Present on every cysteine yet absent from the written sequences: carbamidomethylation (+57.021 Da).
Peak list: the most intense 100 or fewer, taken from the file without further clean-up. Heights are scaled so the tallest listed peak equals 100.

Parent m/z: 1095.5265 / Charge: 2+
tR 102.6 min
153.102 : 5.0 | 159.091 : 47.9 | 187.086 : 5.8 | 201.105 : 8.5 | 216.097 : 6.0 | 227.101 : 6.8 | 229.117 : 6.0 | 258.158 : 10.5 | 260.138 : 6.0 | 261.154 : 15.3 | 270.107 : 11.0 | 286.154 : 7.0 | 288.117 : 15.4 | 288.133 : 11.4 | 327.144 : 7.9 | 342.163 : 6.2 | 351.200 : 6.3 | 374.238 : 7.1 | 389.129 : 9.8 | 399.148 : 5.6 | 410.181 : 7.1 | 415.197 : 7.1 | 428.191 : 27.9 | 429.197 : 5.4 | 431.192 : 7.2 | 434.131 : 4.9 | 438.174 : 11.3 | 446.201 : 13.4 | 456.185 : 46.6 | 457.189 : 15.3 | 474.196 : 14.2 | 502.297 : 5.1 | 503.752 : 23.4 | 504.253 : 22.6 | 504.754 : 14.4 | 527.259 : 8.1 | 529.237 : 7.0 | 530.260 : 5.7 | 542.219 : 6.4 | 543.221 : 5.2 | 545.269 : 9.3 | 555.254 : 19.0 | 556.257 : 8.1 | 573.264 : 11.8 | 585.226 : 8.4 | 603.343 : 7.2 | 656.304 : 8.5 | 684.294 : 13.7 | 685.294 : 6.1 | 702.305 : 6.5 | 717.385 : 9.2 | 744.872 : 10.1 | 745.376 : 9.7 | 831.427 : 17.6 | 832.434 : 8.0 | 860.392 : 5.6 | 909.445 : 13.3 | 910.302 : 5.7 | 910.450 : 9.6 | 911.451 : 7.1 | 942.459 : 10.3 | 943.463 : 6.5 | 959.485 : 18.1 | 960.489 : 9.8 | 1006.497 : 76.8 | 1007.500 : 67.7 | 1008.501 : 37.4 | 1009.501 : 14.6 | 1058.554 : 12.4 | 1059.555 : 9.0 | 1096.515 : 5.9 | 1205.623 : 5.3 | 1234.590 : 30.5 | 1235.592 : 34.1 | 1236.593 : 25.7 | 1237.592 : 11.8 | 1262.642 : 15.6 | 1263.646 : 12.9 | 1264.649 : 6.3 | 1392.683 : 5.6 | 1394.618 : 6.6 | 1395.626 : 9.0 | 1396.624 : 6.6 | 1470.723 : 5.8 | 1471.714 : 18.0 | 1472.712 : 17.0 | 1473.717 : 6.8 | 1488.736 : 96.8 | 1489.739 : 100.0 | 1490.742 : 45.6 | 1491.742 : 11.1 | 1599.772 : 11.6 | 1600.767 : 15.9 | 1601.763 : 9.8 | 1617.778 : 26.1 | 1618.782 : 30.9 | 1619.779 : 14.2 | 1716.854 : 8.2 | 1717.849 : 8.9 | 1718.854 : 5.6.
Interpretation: EGTWVEPEGFVQNNTQLNK (confident, 99%)
PTMs: none
Theoretical neutral mass: 2189.0389 Da
Explained intensity: 61%
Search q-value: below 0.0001
Precursor neutral mass: 2189.038 Da
Marked peaks:
- 1489.739: y13 13C
- 1488.736: y13
- 159.091: imm(W)
- 456.185: b4-18
- 1490.742: y13 13C2
- 1618.782: y14 13C
- 1617.778: y14
- 555.254: b5-18
- 959.485: y8
- 1471.714: y13-17
- 831.427: y7
- 1472.712: y13-17 13C
- 1600.767: y14-18 13C
- 1262.642: y11
- 288.117: b3
- 261.154: y2
- 457.189: b4-18 13C
- 1619.779: y14 13C2
- 474.196: b4
- 684.294: b6-18
- 446.201: a4
- 1263.646: y11 13C
- 1058.554: y9
- 573.264: b5
- 1599.772: y14-18
- 288.133: internal-TW
- 1491.742: y13 13C3
- 270.107: b3-18
- 258.158: internal-WV-28
- 942.459: y8-17
- 744.872: y13^2
- 960.489: y8 13C
- 1601.763: y14-18 13C2
- 745.376: y13^2 13C
- 545.269: a5
- 717.385: y6
- 1059.555: y9 13C
- 1717.849: y15 13C
- 1716.854: y15
- 556.257: b5-18 13C
- 832.434: y7 13C
- 431.192: internal-PEGF
- 603.343: y5
- 374.238: y3
- 415.197: internal-WVE
- 286.154: internal-WV
- 227.101: internal-EP
- 1473.717: y13-17 13C2
- 702.305: b6
- 943.463: y8-17 13C
- 1264.649: y11 13C2
- 685.294: b6-18 13C
- 216.097: internal-NT
- 229.117: internal-VE
- 260.138: internal-TW-28
- 1470.723: y13-18
- 530.260: internal-PEGFV
- 1718.854: y15 13C2
- 1205.623: y10
- 502.297: y4
Likely co-fragmented peptide: TDGCCSTQSCECNTNLCPMPPTCSLGFK, 3+, precursor 1094.76. Ions: y3 351.200, b4 434.131, y8 909.445, b8 910.302, y9 1006.497, y11 1234.590, y12 1394.618

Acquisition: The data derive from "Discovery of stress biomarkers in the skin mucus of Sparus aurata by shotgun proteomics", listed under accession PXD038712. organism=Sparus aurata. Sample conditions: material: skin mucus; treatment: hypoxia. Cleavage enzyme: trypsin. The experiment used Q Exactive as its mass spectrometer.